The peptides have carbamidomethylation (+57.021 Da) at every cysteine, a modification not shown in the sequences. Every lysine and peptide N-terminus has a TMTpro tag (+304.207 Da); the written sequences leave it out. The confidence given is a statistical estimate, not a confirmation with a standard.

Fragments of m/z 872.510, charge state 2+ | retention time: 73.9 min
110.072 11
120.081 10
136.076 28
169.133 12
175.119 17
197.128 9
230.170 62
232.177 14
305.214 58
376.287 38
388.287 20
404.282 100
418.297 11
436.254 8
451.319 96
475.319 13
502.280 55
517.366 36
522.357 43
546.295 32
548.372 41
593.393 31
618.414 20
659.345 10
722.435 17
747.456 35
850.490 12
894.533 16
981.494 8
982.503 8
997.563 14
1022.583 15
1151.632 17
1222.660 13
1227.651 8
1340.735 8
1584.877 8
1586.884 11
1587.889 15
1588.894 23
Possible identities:
1. VLTEFQEAAK (very high, 99%)
Elemental formula: C67[13C]14H132N14[15N]4O23
Calculated mass: 1743.0064 Da
Share of listed intensity explained: 57%
Backbone bonds with an ion: 9 of 9
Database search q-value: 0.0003
Taxon: Arabidopsis thaliana
Precursor neutral mass: 1743.005 Da
Interpreted peaks:
y_1 +K	451.319
y_2 +A	522.357
y_3 +A	593.393
y_4 +E	722.435
y_5 +Q	850.490
y_6 +F	997.563
y_8 +TE	1227.651
y_9 +L	1340.735
b_1 +V	404.282
b_2 +L	517.366
b_3 +T	618.414
b_4 +E	747.456
b_6 +FQ	1022.583
b_7 +E	1151.632
b_8 +A	1222.660
a_1	376.287
imm F	120.081
whole tag	305.214

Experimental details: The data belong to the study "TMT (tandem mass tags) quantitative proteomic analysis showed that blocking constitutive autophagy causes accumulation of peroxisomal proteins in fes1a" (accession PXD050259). Source organism: Arabidopsis thaliana. Experimental condition: material: seedlings; medium: MS solid medium. Protease for the digest: trypsin. Fragment spectra were generated by HCD and measured on Q Exactive HF.